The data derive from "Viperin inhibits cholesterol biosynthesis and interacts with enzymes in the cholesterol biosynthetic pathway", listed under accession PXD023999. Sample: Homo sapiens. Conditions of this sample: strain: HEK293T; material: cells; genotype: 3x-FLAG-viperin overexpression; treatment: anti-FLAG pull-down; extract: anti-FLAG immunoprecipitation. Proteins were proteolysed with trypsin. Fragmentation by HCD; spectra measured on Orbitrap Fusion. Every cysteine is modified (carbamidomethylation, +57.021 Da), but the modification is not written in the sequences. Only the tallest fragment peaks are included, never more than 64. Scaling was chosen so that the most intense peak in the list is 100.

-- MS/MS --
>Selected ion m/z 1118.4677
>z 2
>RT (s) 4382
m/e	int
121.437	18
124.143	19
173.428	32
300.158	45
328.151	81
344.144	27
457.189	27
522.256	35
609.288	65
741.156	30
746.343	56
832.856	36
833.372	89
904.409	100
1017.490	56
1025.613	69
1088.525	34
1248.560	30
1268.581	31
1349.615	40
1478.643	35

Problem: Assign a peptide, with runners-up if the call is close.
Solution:
- (ac)-ADVEDGEETCALASHSGSSGSK: 0.99

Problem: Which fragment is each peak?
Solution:
300.158,a(3)
328.151,b(3)
344.144,DVE internal
457.189,b(4)
522.256,y(6)
609.288,y(7)
746.343,y(8)
832.856,y(17)++
833.372,y(9)
904.409,y(10)
1017.490,y(11)
1088.525,y(12)
1248.560,y(13)
1349.615,y(14)
1478.643,y(15)